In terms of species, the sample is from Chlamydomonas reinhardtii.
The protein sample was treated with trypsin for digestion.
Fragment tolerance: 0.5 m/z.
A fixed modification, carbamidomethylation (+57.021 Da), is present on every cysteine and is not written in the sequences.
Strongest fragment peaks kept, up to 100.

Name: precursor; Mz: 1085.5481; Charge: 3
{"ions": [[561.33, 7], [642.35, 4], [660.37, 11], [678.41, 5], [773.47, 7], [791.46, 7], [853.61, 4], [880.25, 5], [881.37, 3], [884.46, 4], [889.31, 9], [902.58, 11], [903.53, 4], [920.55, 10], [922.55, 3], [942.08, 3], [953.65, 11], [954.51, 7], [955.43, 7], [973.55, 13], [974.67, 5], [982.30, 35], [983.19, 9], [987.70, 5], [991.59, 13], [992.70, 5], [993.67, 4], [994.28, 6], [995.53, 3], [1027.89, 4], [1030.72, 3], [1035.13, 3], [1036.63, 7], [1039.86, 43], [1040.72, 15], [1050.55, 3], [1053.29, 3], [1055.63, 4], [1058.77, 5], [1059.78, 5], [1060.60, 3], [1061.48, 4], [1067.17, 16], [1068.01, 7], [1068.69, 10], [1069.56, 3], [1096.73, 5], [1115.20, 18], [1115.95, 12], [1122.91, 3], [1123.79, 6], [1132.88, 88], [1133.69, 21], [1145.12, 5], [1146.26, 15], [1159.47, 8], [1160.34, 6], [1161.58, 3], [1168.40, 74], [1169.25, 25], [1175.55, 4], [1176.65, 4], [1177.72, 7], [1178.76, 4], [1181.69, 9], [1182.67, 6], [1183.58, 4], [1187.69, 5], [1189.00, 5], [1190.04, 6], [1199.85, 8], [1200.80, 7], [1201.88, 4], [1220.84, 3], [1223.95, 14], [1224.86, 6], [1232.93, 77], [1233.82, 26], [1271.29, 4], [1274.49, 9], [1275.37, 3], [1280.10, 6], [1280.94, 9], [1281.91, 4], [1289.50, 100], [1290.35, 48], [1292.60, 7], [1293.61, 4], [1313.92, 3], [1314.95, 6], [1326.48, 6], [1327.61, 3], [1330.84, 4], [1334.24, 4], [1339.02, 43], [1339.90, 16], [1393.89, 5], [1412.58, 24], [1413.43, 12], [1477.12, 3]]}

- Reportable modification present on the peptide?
  No modifications to list.

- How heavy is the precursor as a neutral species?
  3253.622 Da, the result of (m/z minus 1.00728) times 3.

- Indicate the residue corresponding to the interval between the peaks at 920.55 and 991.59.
  The gap equals 71.04 and corresponds to alanine (A), which has a residue mass of 71.04.

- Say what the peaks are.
  y10 = 1068.69, y11 = 1181.69, y13 = 1393.89, y17++ = 889.31, y19++ = 982.30, y20++ = 1039.86, y21++ = 1132.88, y22++ = 1168.40, y23++ = 1232.93, y24++ = 1289.50, y25++ = 1339.02, y26++ = 1412.58, b7 = 678.41, b8 = 791.46, b9 = 920.55, b10 = 991.59, b12 = 1292.60, b7-H2O = 660.37, b9-H2O = 902.58, b12-H2O = 1274.49, y9 or y18++ = 953.65, b11-H2O or y22-H2O++ = 1159.47, y12 or y24-NH3++ = 1280.94, b9-H2O M+1 = 903.53, b10 M+1 = 992.70, y10 M+1 = 1069.56, y11 M+1 = 1182.67, b12-H2O M+1 = 1275.37, b12 M+1 = 1293.61

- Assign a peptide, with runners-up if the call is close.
  SGGTEFVLEAWDGEAAQLLVLDGHTVVVEGR
Estimated probability: 99%

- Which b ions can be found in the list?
  b7, b8, b9, b10 and b12.

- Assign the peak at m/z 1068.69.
  You are looking at y10 at m/z 1068.69, which corresponds to the last 10 residues (DGHTVVVEGR), charge 1+.

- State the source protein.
  Uncharacterized protein (CHLRE_07g313450v5, A0A2K3DII2), residues 211 to 241.

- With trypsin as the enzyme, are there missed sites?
  No site was missed.